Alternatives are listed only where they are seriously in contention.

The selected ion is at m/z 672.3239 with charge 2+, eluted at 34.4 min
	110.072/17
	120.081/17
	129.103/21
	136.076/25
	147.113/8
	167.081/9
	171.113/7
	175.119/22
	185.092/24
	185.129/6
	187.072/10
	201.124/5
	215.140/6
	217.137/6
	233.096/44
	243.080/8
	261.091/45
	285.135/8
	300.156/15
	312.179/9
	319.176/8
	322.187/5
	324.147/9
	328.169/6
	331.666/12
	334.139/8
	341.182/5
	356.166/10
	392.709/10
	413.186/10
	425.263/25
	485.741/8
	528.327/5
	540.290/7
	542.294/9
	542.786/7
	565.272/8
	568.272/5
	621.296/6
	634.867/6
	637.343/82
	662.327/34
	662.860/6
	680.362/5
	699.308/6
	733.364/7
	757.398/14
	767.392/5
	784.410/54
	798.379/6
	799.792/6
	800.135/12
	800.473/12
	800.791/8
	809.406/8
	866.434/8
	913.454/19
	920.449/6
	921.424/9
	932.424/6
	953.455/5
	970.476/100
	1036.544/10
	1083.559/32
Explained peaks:
175.12 y1
312.18 y2
425.26 y3
540.29 y4
637.34 y5
319.18 y5 2+
784.41 y6
392.71 y6 2+
913.45 y7
970.48 y8
485.74 y8 2+
1083.56 y9
261.09 b2
767.39 y6-NH3
953.46 y8-NH3
243.08 b2-H2O
356.17 b3-H2O
413.19 b4-H2O
233.10 a2
171.11 int IG
187.07 int GE
300.16 int IGE
334.14 int GEF
110.07 imm(H)
120.08 imm(F)
Ranking:
1. EMIGEFPDLHR - 99%
Mods: none | Elemental formula: C59H90N16O18S | Matched intensity: 62% | Cleavages seen: 9 of 10 | Protein match: TraB domain-containing protein (TRABD, Q9H4I3) | Organism: Homo sapiens

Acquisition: Derived from Homo sapiens. Fragmented using HCD.